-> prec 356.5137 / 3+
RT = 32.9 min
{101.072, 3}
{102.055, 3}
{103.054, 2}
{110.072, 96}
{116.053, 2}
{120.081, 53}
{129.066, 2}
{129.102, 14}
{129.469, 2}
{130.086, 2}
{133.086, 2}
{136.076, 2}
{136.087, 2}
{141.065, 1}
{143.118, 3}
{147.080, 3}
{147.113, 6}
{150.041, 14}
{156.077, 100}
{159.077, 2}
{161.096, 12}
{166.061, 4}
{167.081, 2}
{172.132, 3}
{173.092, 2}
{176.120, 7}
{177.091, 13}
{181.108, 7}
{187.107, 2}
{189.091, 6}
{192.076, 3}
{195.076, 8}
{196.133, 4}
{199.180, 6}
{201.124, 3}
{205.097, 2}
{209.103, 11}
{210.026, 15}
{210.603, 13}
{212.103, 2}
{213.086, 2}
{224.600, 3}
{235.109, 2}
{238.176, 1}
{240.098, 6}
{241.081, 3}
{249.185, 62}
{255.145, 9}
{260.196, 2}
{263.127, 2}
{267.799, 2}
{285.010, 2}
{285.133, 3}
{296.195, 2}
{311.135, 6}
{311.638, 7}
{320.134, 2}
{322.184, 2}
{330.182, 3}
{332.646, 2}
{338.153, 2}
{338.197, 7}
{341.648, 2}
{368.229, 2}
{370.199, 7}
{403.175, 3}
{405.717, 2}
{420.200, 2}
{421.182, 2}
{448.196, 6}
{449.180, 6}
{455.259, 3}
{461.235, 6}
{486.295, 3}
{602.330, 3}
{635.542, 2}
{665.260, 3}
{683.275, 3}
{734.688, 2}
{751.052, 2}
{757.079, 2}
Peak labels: y1 +H (156.077), y2 +V (255.145), y3 +L (368.229), y4 +S (455.259), y5 +F (602.330), y6(2+) +H (370.199), y7(2+) +A (405.717), y8-H2O(2+) (461.235), b2-H2O (240.098), b2-NH3 (241.081), b3-H2O (311.135), b4-H2O (448.196), b4-NH3 (449.180), b4-H2O(2+) (224.600), b6-NH3 (683.275), b6-H2O(2+) (341.648), a1 (101.072), int AH-CO (181.108), int SL (201.124), int AH (209.103), int FS (235.109), int HF (285.133), imm. E (102.055), imm. H (110.072), imm. F (120.081)
Peptide matches:
#1 QEAHFSLVH: 99%
Modified residues: none | Elemental formula: C48H70N14O14 | Calculated mass: 1066.5196 Da | Mass error: -0.3 ppm | Intensity explained: 55% | Cleavages seen: 7 of 8 | Residues whose order the peaks leave open: Q1-E2

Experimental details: The biological source of the sample is Mus musculus. Cardiomyocytes transfected with biotinylated CHAPIR for 48 h; lysate streptavidin-Sepharose pull-down, boiled in SDS loading buffer, SDS-PAGE with Coomassie staining, whole-lane excision, LC-MS/MS on Q Exactive. Experimental condition: material: cardiomyocytes; treatment: biotinylated CHAPIR piRNA pull-down; time: 48 h after transfection; extract: streptavidin bead pull-down, whole gel lane. enzyme=trypsin. These spectra were measured on Q Exactive.